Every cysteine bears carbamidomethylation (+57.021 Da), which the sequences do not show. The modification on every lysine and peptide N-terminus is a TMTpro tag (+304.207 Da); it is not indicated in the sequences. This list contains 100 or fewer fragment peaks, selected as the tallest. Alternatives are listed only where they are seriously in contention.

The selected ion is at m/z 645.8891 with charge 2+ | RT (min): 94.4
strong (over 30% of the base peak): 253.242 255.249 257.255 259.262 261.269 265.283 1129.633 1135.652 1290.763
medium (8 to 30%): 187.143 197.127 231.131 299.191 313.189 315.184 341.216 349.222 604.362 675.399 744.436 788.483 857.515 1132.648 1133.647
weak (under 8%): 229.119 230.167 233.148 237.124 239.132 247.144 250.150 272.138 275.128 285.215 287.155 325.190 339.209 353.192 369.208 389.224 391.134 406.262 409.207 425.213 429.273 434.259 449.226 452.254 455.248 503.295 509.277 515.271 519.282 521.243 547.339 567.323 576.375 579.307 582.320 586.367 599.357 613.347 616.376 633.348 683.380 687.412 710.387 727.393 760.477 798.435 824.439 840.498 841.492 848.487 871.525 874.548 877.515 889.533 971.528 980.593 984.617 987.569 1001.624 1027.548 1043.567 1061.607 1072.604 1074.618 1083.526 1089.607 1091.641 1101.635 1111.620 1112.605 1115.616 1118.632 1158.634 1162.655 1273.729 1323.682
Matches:
- EIGALTLNR | high, 90%
Modifications: only the fixed ones
Theoretical neutral mass: 1289.7628 Da
Precursor mass error: +0.7 ppm
Bond coverage: 6 of 8
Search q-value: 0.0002
Annotated peaks: {"y4+": 503.295, "y5+": 616.376, "y6+": 687.412, "y7+": 744.436, "y8+": 857.515, "b1+": 434.259, "b2+": 547.339, "b3+": 604.362, "b4+": 675.399, "b5+": 788.483, "b6+": 889.533, "y2-NH3+": 272.138, "y5-NH3+": 599.357, "y8-NH3+": 840.498, "b6-H2O+": 871.525, "b7-H2O+": 984.617, "a1+": 406.262, "a3+": 576.375, "prec+": 1290.763}

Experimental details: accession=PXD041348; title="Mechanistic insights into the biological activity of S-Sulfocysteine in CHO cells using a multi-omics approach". The analysed material came from Cricetulus griseus. Conditions of this sample: run type: fraction series; strain: CHO-K1 GS; material: cells; extract: tryptic peptides, high pH reversed-phase fraction; fraction: fraction 3. The digest was prepared with trypsin. The instrument in this experiment was timsTOF Pro.